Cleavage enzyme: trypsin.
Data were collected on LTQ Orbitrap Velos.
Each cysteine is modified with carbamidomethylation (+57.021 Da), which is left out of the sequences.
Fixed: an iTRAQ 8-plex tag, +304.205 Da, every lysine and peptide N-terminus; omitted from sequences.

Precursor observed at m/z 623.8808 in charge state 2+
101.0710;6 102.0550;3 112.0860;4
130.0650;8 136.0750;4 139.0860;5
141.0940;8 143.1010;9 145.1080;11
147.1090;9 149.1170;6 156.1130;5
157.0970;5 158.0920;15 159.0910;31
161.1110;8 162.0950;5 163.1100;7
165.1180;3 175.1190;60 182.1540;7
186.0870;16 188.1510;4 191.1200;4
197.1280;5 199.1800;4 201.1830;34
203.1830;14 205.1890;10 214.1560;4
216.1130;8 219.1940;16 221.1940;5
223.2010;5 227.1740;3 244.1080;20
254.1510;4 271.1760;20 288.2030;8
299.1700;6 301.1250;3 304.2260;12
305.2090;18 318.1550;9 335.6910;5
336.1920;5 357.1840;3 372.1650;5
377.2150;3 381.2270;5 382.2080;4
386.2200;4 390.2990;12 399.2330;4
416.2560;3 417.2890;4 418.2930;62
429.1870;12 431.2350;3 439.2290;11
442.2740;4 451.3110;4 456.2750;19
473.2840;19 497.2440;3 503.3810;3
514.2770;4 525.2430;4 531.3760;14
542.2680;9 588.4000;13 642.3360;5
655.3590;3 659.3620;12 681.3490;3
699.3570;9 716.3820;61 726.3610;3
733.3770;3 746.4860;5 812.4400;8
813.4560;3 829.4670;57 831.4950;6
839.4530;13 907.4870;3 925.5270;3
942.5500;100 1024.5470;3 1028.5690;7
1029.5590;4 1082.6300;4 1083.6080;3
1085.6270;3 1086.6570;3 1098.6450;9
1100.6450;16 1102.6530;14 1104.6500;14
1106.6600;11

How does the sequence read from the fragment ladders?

Charge 2+ and m/z 623.8808 put the neutral mass of the precursor at 1245.747 Da.

y series, C-terminal end first, starting from the mass of water plus a proton (19.018):
y1 175.1190: +156.1012 = R
y2 288.2030: +113.0840 = L/I
y3 416.2560: +128.0530 = Q
y4 473.2840: +57.0280 = G
y5 659.3620: +186.0780 = W
y6 716.3820: +57.0200 = G
y7 829.4670: +113.0850 = L/I
Between the last y ion and the whole peptide (MH+): 417.29 = L/I with the terminal +304.21

With a proton (1.007) as the starting point, the b ladder from the N-terminus reads:
b1 418.2930: +417.2857 = L/I with the terminal +304.21
b2 531.3760: +113.0830 = L/I
b3 588.4000: +57.0240 = G
b5 831.4950: +243.0950 = a gap that may be D + Q, or E + N, or G + W (this step gives no order)
Step from the last b ion to MH+ less water: 397.25 = a gap, not read here

Match = LIGWGQIR, mass (calc.) = 1245.750 Da. These steps cannot tell L from I.

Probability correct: 99%
Fragment annotation: 101.0710 Q immonium; 112.0860 R-NH3 immonium; 158.0920 y1-NH3; 159.0910 W immonium; 175.1190 y1; 186.0870 GQ internal; 216.1130 GW-CO internal; 244.1080 GW internal; 271.1760 y2-NH3; 288.2030 y2; 299.1700 GQI internal; 372.1650 WGQ internal; 390.2990 a1; 399.2330 y3-NH3; 416.2560 y3; 418.2930 b1; 429.1870 GWGQ internal; 473.2840 y4; 503.3810 a2; 531.3760 b2; 588.4000 b3; 642.3360 y5-NH3; 659.3620 y5; 699.3570 y6-NH3; 716.3820 y6; 812.4400 y7-NH3; 829.4670 y7; 831.4950 b5; 942.5500 b6-NH3